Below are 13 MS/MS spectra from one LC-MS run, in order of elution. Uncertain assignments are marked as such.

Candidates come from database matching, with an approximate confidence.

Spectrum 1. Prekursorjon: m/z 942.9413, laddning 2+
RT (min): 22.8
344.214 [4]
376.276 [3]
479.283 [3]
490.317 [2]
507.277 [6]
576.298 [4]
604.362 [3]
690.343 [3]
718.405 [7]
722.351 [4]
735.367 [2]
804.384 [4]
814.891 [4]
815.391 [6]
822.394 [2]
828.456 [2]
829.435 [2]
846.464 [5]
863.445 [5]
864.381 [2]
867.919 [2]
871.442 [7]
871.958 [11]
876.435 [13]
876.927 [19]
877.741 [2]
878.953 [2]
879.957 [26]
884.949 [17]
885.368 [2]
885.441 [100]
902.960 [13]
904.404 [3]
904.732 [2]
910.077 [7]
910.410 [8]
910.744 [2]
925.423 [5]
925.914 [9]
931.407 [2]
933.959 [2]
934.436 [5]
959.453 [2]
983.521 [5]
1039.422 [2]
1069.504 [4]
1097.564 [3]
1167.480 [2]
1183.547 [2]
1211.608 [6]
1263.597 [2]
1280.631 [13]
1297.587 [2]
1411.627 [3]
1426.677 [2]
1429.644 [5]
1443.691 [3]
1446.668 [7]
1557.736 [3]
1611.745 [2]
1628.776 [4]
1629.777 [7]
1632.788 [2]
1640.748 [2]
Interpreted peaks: 376.276 -> y1, 490.317 -> y2, 604.362 -> y3, 718.405 -> y4, 846.464 -> y5, 983.521 -> y6, 1097.564 -> y7, 1211.608 -> y8, 344.214 -> b1, 507.277 -> b2, 1039.422 -> b6, 1167.480 -> b7, 829.435 -> y5-NH3, 1280.631 -> y9-H3PO4, 1443.691 -> y10-H3PO4, 722.351 -> y10-H3PO4++, 576.298 -> b3-H3PO4, 690.343 -> b4-H3PO4, 804.384 -> b5-H3PO4, 1069.504 -> b7-H3PO4, 1183.547 -> b8-H3PO4, 1297.587 -> b9-H3PO4, 1411.627 -> b10-H3PO4, 479.283 -> a2, 934.436 -> p-NH3++
Proposed peptide: [TMT6plex]-NYS[Phospho]NNHQNNNK[TMT6plex]
Confidence: 0.99
Monoisotopic mass: 1883.8681 Da
Mass error: -0.0 ppm
Backbone bonds with an ion: 10 of 10
Source protein: Chloroquine resistance marker protein (PF3D7_1343800, C0H5G6)

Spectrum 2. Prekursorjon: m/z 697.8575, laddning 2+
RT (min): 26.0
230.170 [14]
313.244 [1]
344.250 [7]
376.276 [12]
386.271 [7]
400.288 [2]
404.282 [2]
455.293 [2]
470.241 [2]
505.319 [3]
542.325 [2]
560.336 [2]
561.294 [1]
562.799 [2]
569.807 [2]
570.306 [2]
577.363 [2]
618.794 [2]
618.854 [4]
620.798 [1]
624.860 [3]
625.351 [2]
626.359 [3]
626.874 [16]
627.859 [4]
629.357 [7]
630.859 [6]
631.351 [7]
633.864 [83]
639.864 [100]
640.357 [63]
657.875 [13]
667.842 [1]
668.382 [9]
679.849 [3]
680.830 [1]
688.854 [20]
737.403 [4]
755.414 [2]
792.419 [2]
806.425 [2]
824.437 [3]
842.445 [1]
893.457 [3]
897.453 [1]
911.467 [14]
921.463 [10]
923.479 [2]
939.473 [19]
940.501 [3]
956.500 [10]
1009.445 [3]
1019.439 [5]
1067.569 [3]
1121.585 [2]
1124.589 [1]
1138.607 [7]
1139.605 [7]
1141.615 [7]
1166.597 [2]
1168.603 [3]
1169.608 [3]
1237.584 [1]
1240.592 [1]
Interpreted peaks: 376.276 -> y1, 505.319 -> y2, 668.382 -> y3, 1009.445 -> y6, 386.271 -> b1, 560.336 -> b3, 1019.439 -> b6, 737.403 -> y4-H3PO4, 824.437 -> y5-H3PO4, 911.467 -> y6-H3PO4, 455.293 -> b2-H2O, 542.325 -> b3-H2O, 629.357 -> b4-H3PO4, 792.419 -> b5-H3PO4, 921.463 -> b6-H3PO4, 688.854 -> p-H2O++, 230.170 -> cleaved tag
Proposed peptide: [TMT6plex]-RSSS[Phospho]YEK[TMT6plex]
Confidence: 0.50
Alternative assignments: [TMT6plex]-RS[Phospho]SSYEK[TMT6plex] (0.40); [TMT6plex]-RSS[Phospho]SYEK[TMT6plex] (0.05)
Positional isomers that this scan does not fully resolve.
Source protein: Pre-mRNA-splicing factor 38B, putative (PF3D7_1407300, Q8IM21)

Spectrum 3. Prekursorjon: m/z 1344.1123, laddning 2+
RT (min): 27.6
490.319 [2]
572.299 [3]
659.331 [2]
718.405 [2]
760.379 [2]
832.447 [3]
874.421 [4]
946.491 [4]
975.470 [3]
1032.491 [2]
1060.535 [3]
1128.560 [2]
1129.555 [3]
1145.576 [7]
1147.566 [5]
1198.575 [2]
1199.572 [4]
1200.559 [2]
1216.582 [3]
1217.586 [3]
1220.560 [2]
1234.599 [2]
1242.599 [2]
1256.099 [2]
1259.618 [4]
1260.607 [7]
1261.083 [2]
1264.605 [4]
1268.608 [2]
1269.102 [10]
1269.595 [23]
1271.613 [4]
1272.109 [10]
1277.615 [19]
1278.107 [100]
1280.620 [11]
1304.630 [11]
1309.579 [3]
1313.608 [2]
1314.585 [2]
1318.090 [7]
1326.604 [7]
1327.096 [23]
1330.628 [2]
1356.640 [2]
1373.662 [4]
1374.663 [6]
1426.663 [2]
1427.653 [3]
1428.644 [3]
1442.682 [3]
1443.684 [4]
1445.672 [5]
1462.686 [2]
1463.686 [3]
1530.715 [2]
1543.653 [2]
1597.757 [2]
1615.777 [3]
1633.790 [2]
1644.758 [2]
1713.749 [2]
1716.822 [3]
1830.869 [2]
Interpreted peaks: 490.319 -> y2, 718.405 -> y4, 832.447 -> y5, 946.491 -> y6, 1060.535 -> y7, 1147.566 -> y8, 572.299 -> b3, 659.331 -> b4, 760.379 -> b5, 874.421 -> b6, 975.470 -> b7, 1032.491 -> b8, 1145.576 -> b9, 1259.618 -> b10, 1373.662 -> b11, 1129.555 -> y8-H2O, 1216.582 -> y9-H3PO4, 1330.628 -> y10-H3PO4, 1242.599 -> b10-NH3, 1356.640 -> b11-NH3, 1442.682 -> b12-H3PO4, 1217.586 -> y9-H3PO4 isotope, 1374.663 -> b11 isotope, 1443.684 -> b12-H3PO4 isotope
Proposed peptide: [TMT6plex]-NNNSTNTGINNS[Phospho]SNNNNNNK[TMT6plex]
Confidence: 0.90
Alternative assignments: [TMT6plex]-NNNSTNTGINNSS[Phospho]NNNNNNK[TMT6plex] (0.05)
Positional isomers that this scan does not fully resolve.
Monoisotopic mass: 2686.2098 Da
Mass error: +0.1 ppm
Backbone bonds with an ion: 15 of 19
Source protein: PRE-binding protein (PF3D7_1011800, Q8IJS7)

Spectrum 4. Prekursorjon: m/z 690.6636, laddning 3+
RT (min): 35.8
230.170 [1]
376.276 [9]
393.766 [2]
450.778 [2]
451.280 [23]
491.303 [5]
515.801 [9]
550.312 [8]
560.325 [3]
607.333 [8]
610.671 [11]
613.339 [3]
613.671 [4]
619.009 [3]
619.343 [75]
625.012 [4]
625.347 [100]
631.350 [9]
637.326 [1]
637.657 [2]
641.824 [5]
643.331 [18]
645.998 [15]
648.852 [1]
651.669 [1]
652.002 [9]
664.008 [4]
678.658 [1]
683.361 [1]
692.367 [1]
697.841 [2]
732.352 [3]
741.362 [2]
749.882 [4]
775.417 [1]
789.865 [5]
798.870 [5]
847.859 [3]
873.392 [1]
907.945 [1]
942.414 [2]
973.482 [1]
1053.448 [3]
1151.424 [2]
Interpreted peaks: 376.276 -> y1, 491.303 -> y2, 873.392 -> y5, 393.766 -> b3++, 451.280 -> b4++, 515.801 -> b5++, 847.859 -> b10++, 560.325 -> y3-H3PO4, 775.417 -> y5-H3PO4, 942.414 -> y6-H3PO4, 1151.424 -> y7-H2O, 550.312 -> b6-H3PO4++, 607.333 -> b7-H3PO4++, 697.841 -> b8-H2O++, 741.362 -> b9-H3PO4++, 798.870 -> b10-H3PO4++, 230.170 -> cleaved tag
Proposed peptide: [TMT6plex]-K[TMT6plex]AQDES[Phospho]NTS[Phospho]DK[TMT6plex]
Confidence: 0.55
Alternative assignments: [TMT6plex]-K[TMT6plex]AQDES[Phospho]NT[Phospho]SDK[TMT6plex] (0.40)
Positional isomers that this scan does not fully resolve.
Source protein: CCAAT-box DNA binding protein subunit B (PF3D7_0618000, C6KT20)

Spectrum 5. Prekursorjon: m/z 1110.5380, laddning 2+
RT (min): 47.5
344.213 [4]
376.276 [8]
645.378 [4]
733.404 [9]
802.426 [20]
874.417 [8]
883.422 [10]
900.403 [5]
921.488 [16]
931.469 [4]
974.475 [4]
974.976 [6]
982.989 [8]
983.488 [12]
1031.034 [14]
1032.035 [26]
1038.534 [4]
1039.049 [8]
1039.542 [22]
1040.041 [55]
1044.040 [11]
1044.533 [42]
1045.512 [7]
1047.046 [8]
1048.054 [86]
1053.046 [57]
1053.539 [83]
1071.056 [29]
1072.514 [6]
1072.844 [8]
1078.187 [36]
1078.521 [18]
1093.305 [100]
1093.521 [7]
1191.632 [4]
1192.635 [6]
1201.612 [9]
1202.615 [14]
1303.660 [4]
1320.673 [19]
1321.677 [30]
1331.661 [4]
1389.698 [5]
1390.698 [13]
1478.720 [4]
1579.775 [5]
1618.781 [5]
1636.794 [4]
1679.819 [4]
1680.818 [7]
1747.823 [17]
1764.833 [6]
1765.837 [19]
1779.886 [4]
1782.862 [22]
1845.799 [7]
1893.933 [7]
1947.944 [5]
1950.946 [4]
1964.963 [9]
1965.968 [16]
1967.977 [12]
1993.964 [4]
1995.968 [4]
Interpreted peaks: 376.276 -> y1, 733.404 -> y4, 900.403 -> y5, 344.213 -> b1, 645.378 -> b4, 921.488 -> b6, 1191.632 -> b8, 1320.673 -> b9, 802.426 -> y5-H3PO4, 931.469 -> y6-H3PO4, 1045.512 -> y7-H3PO4, 1201.612 -> y8-H3PO4, 1679.819 -> y12-H3PO4, 1303.660 -> b9-NH3, 1389.698 -> b10-H3PO4, 1192.635 -> b8 isotope, 1321.677 -> b9 isotope
Proposed peptide: [TMT6plex]-NVTTFERNES[Phospho]NNEK[TMT6plex]
Confidence: 0.90
Monoisotopic mass: 2219.0625 Da
Mass error: -0.5 ppm
Backbone bonds with an ion: 7 of 13
Source protein: SPRY domain, putative (PF3D7_0826300, Q8IB96)

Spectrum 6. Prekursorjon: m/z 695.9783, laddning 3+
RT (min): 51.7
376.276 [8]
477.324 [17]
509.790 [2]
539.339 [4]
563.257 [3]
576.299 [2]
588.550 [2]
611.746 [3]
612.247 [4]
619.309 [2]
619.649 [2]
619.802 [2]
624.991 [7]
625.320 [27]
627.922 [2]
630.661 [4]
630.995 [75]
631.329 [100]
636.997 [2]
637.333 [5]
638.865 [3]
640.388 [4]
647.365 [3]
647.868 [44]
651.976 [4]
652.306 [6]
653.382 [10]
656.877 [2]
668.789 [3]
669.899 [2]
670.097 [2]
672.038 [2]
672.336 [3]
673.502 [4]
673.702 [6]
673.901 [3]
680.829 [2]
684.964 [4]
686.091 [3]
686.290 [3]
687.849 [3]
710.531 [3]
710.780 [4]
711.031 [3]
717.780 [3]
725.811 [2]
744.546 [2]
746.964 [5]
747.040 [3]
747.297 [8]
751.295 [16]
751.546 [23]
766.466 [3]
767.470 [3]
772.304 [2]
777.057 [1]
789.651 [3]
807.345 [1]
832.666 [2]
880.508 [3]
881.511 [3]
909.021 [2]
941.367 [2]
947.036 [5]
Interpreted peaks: 376.276 -> y1, 539.339 -> y2, 653.382 -> y3, 766.466 -> y4, 880.508 -> y5, 576.299 -> b3-H3PO4, 611.746 -> b8-H3PO4++, 612.247 -> b8-H3PO4++ isotope, 881.511 -> y5 isotope
Proposed peptide: [TMT6plex]-NYS[Phospho]NNS[Phospho]HNINYK[TMT6plex]
Confidence: 0.85
Alternative assignments: other (0.15)
Monoisotopic mass: 2084.9124 Da
Mass error: +0.3 ppm
Backbone bonds with an ion: 5 of 11
Source protein: CCAAT-box DNA binding protein subunit B (PF3D7_0829000, Q8IBC1)

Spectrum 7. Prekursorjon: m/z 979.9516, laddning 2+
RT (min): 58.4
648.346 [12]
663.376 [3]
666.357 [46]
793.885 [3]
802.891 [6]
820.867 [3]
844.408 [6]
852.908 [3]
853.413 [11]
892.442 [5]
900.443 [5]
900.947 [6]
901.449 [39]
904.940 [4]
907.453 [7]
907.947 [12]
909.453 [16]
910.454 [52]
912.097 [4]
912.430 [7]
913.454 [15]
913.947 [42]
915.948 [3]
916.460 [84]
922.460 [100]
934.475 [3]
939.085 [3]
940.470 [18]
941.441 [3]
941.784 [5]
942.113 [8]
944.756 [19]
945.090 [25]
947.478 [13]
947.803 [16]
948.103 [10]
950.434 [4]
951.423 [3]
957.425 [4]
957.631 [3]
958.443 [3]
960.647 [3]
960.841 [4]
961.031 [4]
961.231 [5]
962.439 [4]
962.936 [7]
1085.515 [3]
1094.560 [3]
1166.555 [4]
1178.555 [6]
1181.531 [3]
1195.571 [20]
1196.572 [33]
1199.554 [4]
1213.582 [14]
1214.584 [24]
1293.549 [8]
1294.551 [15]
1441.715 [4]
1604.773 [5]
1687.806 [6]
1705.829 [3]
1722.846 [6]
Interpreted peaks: 666.357 -> y5, 663.376 -> b3, 1293.549 -> b8, 648.346 -> y5-H2O, 910.454 -> y7-H2O, 1195.571 -> b8-H3PO4
Proposed peptide: [TMT6plex]-NYRNSS[Phospho]FDNIYTR
Confidence: 0.30
Alternative assignments: [TMT6plex]-NYRNS[Phospho]SFDNIYTR (0.25); other (0.45)
Positional isomers that this scan does not fully resolve.

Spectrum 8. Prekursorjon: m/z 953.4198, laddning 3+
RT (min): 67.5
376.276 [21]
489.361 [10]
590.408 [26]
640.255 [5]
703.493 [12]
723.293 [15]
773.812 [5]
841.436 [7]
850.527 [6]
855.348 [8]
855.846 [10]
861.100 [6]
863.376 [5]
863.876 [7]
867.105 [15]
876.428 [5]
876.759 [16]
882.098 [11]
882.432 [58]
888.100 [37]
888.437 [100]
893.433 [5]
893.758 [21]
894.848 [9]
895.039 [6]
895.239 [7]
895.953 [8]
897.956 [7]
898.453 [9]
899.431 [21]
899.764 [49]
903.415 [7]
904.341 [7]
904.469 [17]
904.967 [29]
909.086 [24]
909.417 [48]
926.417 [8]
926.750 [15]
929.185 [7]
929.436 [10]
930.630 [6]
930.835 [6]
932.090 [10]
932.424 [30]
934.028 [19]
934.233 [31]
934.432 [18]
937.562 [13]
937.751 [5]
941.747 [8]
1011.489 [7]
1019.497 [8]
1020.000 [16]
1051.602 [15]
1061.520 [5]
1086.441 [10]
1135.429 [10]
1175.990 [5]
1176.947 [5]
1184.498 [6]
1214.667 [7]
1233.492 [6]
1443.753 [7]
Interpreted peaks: 376.276 -> y1, 489.361 -> y2, 590.408 -> y3, 703.493 -> y4, 850.527 -> y5, 937.562 -> y6, 1051.602 -> y7, 1214.667 -> y8, 897.956 -> y13++, 1019.497 -> y15++, 640.255 -> b3, 723.293 -> b4-H3PO4, 773.812 -> b11-H3PO4++, 855.348 -> b12-H3PO4++, 1176.947 -> b17-NH3++, 1233.492 -> b18-NH3++, 932.090 -> p-CH4SO+++, 855.846 -> b12-H3PO4++ isotope, 898.453 -> y13++ isotope, 932.424 -> p-CH4SO+++ isotope, 1020.000 -> y15++ isotope
Proposed peptide: [TMT6plex]-S[Phospho]NET[Phospho]NENHTNNYNSM[Oxidation]ITIK[TMT6plex]
Confidence: 0.98
Monoisotopic mass: 2857.2397 Da
Mass error: -0.7 ppm
Backbone bonds with an ion: 11 of 18
Source protein: Uncharacterized protein (PF3D7_1013200, Q8IJR3)

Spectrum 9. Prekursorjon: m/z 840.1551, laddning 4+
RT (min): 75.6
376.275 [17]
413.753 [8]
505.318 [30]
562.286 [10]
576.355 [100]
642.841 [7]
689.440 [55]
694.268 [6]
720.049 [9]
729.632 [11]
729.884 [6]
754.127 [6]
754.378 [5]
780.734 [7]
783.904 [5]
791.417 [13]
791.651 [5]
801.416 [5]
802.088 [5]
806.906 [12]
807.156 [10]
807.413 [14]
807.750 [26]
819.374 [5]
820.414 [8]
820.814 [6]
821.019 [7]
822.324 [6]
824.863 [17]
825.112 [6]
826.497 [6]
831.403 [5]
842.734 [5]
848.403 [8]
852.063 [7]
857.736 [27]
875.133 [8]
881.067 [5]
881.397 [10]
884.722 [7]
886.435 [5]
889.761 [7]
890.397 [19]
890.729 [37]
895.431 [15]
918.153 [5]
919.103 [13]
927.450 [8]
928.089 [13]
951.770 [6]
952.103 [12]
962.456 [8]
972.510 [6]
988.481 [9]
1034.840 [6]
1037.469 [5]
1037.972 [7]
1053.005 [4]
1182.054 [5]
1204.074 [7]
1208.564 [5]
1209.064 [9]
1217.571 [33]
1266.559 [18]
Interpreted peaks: 376.275 -> y1, 505.318 -> y2, 576.355 -> y3, 689.440 -> y4, 826.497 -> y5, 413.753 -> y5++, 642.841 -> y10++, 562.286 -> y13+++, 694.268 -> b6, 1037.469 -> b15++, 1266.559 -> b20++, 890.397 -> b21+++, 928.089 -> b22+++, 951.770 -> b23+++, 988.481 -> b15-H3PO4++, 1053.005 -> b16-H3PO4++, 1182.054 -> b19-H3PO4++, 1217.571 -> b20-H3PO4++, 890.729 -> b21+++ isotope, 952.103 -> b23+++ isotope, 1037.972 -> b15++ isotope
Proposed peptide: [Acetyl]-SSEYQGLLNS[Phospho]K[TMT6plex]DREDESNGAHLAEK[TMT6plex]
Confidence: 0.70
Alternative assignments: [Acetyl]-SS[Phospho]EYQGLLNSK[TMT6plex]DREDESNGAHLAEK[TMT6plex] (0.15); other (0.15)
Positional isomers that this scan does not fully resolve.
Source protein: COPI associated protein (PF3D7_1409400, Q8IM01)

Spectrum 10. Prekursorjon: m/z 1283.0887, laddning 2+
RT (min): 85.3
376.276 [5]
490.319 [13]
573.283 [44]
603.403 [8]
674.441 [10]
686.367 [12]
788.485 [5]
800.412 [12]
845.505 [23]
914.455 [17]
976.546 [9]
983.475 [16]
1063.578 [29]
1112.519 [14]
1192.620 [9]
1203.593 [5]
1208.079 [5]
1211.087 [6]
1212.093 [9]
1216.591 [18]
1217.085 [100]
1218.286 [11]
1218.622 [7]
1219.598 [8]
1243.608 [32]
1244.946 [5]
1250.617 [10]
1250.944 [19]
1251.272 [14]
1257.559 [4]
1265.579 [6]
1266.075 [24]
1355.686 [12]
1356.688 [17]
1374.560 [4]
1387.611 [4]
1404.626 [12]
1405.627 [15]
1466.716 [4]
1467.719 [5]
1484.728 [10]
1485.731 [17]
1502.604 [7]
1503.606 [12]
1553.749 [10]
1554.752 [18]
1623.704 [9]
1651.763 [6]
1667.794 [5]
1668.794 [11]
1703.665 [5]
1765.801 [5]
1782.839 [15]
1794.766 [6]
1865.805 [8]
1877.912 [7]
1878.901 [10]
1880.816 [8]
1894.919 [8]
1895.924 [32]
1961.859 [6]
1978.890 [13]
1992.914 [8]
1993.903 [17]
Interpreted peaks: 376.276 -> y1, 490.319 -> y2, 603.403 -> y3, 674.441 -> y4, 788.485 -> y5, 845.505 -> y6, 976.546 -> y7, 1063.578 -> y8, 1192.620 -> y9, 1355.686 -> y10, 1484.728 -> y11, 573.283 -> b3, 686.367 -> b4, 800.412 -> b5, 914.455 -> b6, 1502.604 -> b10, 1466.716 -> y11-H2O, 1553.749 -> y12-H3PO4, 1667.794 -> y13-H3PO4, 1894.919 -> y15-H3PO4, 983.475 -> b7-H3PO4, 1112.519 -> b8-H3PO4, 1404.626 -> b10-H3PO4, 1356.688 -> y10 isotope, 1405.627 -> b10-H3PO4 isotope, 1467.719 -> y11-H2O isotope, 1485.731 -> y11 isotope, 1503.606 -> b10 isotope, 1554.752 -> y12-H3PO4 isotope
Proposed peptide: [TMT6plex]-NNDINNS[Phospho]EYESMGNAINK[TMT6plex]
Confidence: 0.99
Monoisotopic mass: 2564.1620 Da
Mass error: +0.3 ppm
Backbone bonds with an ion: 15 of 17
Source protein: Uncharacterized protein (PF3D7_1457900, Q8IKQ1)

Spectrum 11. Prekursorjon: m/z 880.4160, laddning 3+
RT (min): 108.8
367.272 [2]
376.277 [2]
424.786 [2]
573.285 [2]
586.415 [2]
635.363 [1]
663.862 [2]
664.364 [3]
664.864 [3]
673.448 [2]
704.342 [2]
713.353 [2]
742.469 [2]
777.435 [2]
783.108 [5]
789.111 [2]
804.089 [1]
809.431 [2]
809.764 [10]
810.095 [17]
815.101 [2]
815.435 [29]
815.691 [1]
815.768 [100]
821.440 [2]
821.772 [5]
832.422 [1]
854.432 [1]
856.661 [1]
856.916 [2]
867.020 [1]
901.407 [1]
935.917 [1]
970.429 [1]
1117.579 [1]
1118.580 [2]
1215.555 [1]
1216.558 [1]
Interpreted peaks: 376.277 -> y1, 367.272 -> y2++, 424.786 -> y3++, 635.363 -> b3, 1215.555 -> b8, 663.862 -> y7-H3PO4++, 704.342 -> y7-NH3++, 1117.579 -> b8-H3PO4, 664.364 -> y7-H3PO4++ isotope, 664.864 -> y7-H3PO4++ 2nd isotope, 1118.580 -> b8-H3PO4 isotope, 1216.558 -> b8 isotope
Proposed peptide: [TMT6plex]-YLEAS[Phospho]INDYMS[Phospho]DDK[TMT6plex]K[TMT6plex]
Confidence: 0.90
Monoisotopic mass: 2638.2247 Da
Mass error: +0.5 ppm
Backbone bonds with an ion: 5 of 14
Source protein: Zinc finger protein, putative (PF3D7_0308100, O77322)

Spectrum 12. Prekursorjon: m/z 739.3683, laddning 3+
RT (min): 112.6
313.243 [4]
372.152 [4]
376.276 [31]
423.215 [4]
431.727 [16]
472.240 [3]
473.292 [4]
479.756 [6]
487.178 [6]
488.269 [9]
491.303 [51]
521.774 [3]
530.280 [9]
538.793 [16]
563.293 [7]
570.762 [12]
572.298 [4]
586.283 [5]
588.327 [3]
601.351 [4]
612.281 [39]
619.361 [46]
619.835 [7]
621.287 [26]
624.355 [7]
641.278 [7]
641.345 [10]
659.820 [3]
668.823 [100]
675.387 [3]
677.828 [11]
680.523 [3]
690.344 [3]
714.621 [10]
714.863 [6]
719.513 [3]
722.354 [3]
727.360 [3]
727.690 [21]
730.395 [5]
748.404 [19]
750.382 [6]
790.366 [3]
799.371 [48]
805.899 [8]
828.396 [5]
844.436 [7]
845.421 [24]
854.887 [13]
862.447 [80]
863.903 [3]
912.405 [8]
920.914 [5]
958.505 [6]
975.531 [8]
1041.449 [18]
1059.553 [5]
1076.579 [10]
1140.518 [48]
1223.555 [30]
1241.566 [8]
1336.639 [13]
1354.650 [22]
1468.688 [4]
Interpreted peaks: 376.276 -> y1, 491.303 -> y2, 619.361 -> y3, 748.404 -> y4, 862.447 -> y5, 431.727 -> y5++, 975.531 -> y6, 488.269 -> y6++, 1076.579 -> y7, 538.793 -> y7++, 588.327 -> y8++, 912.405 -> b5, 1041.449 -> b6, 1140.518 -> b7, 1241.566 -> b8, 1354.650 -> b9, 1468.688 -> b10, 473.292 -> y2-H2O, 601.351 -> y3-H2O, 730.395 -> y4-H2O, 844.436 -> y5-H2O, 845.421 -> y5-NH3, 423.215 -> y5-NH3++, 958.505 -> y6-NH3, 479.756 -> y6-NH3++, 1059.553 -> y7-NH3, 530.280 -> y7-NH3++, 1223.555 -> b8-H2O, 1336.639 -> b9-H2O, 372.152 -> int(NEQ), 487.178 -> int(NEQD)
Proposed peptide: [TMT6plex]-TIS[Phospho]WDEVTINEQDK[TMT6plex]
Confidence: 0.50
Alternative assignments: [TMT6plex]-T[Phospho]ISWDEVTINEQDK[TMT6plex] (0.45)
Positional isomers that this scan does not fully resolve.
Source protein: Protein phosphatase inhibitor 2 (PF3D7_0320000, C0H480)

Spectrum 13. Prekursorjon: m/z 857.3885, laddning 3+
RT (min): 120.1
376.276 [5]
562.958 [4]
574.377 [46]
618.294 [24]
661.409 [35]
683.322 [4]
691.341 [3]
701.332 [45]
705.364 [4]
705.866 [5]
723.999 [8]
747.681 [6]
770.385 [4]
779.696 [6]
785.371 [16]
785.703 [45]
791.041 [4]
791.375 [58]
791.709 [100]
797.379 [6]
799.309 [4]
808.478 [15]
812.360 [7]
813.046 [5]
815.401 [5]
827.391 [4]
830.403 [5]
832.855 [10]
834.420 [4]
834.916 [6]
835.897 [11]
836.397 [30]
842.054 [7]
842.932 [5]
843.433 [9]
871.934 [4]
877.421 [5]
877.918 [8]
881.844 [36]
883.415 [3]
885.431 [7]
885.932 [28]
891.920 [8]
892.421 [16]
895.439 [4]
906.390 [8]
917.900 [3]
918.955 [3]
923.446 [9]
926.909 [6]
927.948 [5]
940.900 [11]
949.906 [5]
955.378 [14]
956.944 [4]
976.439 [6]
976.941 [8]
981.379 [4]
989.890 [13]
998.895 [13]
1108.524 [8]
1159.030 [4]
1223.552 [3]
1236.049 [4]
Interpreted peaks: 376.276 -> y1, 574.377 -> y3, 661.409 -> y4, 808.478 -> y5, 923.446 -> b6, 1108.524 -> b8, 1223.552 -> b9
Proposed peptide: [TMT6plex]-LLNS[Phospho]DAGQDS[Phospho]ENEFSPTK[TMT6plex]
Confidence: 0.90
Monoisotopic mass: 2569.1392 Da
Mass error: +1.7 ppm
Backbone bonds with an ion: 7 of 17
Source protein: AP2 domain transcription factor AP2-I (PF3D7_1007700, Q8IJW6)

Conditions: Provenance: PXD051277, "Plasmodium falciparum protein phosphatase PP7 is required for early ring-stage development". Species: Plasmodium falciparum 3D7. The study examines the role of the calcium-dependent phosphatase PP7 in asexual blood-stage Plasmodium falciparum using a rapamycin-inducible DiCre gene disruption line. Schizonts from vehicle (DMSO) and rapamycin-treated PP7-HA:loxP parasites (five replicates each) were pooled into one TMT10plex set for phosphoproteomics, so each run mixes both conditions. Sample conditions: strain: 3D7 DiCre PP7-HA:loxP; material: schizonts (saponin-lysed parasite pellet); medium: RPMI 1640 with Albumax II in human erythrocytes; extract: SMOAC phosphopeptide enrichment, basic reversed-phase fractionation; tmt channels: vehicle (DMSO) vs rapamycin-induced PP7 disruption, 5 each; fraction: fraction 4. The sample was digested using trypsin. Spectra were acquired by CID fragmentation; the instrument was Orbitrap Eclipse.